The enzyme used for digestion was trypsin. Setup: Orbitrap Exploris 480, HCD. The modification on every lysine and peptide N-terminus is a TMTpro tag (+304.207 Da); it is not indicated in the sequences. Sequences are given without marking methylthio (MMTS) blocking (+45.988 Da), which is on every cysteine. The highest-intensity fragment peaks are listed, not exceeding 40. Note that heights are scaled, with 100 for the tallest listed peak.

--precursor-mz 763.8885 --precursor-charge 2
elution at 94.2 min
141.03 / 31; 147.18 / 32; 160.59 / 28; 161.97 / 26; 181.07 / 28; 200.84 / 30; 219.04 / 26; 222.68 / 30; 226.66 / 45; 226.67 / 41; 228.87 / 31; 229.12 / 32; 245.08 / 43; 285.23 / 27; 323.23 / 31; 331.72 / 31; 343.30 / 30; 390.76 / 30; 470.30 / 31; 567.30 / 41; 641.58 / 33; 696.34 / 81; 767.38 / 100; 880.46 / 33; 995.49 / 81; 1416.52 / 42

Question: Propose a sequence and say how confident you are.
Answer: CIEALDELASL [near certain, 99%]

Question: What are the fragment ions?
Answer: 567.30 = b2, 696.34 = b3, 767.38 = b4, 880.46 = b5, 995.49 = b6

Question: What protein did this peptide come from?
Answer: PC4 and SFRS1-interacting protein (PSIP1, O75475), residues 373 to 383.

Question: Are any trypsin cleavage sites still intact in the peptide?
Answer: None present.